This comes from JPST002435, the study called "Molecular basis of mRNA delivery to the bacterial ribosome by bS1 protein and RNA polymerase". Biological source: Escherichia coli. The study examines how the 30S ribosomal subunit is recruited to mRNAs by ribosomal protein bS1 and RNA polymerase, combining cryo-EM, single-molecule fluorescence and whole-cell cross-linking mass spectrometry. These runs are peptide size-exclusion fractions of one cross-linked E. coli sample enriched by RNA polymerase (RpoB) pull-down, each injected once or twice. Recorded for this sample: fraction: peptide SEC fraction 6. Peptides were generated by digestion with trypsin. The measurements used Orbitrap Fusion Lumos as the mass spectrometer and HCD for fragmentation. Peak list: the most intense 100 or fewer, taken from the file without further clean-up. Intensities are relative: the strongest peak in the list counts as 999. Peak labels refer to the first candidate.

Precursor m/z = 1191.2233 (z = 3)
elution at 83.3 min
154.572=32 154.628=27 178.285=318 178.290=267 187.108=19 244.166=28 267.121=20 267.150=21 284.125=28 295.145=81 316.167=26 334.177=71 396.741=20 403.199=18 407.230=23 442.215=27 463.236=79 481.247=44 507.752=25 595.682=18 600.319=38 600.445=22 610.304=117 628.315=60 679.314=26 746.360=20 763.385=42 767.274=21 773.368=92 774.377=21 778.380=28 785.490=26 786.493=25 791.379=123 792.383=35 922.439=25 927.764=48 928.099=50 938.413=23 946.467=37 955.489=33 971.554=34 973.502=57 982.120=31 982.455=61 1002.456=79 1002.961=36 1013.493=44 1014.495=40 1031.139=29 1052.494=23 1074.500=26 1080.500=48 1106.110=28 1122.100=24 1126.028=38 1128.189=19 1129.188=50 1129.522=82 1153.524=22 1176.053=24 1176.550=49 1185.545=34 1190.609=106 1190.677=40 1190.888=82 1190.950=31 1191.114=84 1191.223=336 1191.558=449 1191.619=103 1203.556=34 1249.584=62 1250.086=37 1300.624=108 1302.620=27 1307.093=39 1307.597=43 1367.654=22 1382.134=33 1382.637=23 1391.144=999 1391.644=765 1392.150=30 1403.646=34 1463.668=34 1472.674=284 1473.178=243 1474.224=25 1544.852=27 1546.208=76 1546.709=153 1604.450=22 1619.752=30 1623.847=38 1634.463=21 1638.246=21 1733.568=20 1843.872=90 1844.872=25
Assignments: y7 at 946.467, y12 at 1403.646, y16 at 1843.872, y16^2+ at 922.439, y17^2+ at 1002.456, y20^2+ at 1176.053, y21^2+ at 1249.584, y22^2+ at 1307.093, y24^2+ at 1391.144, y25^2+ at 1472.674, y26^2+ at 1546.208, y27^2+ at 1619.752, y28^3+ at 1129.188, b2 at 187.108, b3 at 334.177, b4 at 481.247, b5 at 628.315, b6 at 791.379, b9 at 1074.500, b24^2+ at 1382.134, b25^2+ at 1463.668, b3-18 at 316.167, b4-18 at 463.236, b5-18 at 610.304, b6-18 at 773.368, b10-18 at 1203.556, a5 at 600.319, a6 at 763.385, precursor-17^3+ at 1185.545, precursor^3+ at 1191.223, FF-28 internal at 267.150, PAD internal at 284.125, FF internal at 295.145, FFF internal at 442.215, PADFTF internal at 679.314, b6-18 isotope at 774.377, b6 isotope at 792.383, y17^2+ isotope at 1002.961, y28^3+ isotope at 1129.522, y20^2+ isotope at 1176.550, precursor^3+ isotope at 1191.558, y21^2+ isotope at 1250.086, y22^2+ isotope at 1307.597, b24^2+ isotope at 1382.637, y24^2+ isotope at 1391.644, y24^2+ 2nd isotope at 1392.150, y25^2+ isotope at 1473.178, y26^2+ isotope at 1546.709, y16 isotope at 1844.872
Shortlist:
- SVFFFYPADFTFVC(cam)PTELGDVADHYEELQK: good
Mods: carbamidomethylation on C14
Calculated monoisotopic mass: 3570.6330 Da
Neutral mass: 3570.648 Da
Specificity: one end was not made by the enzyme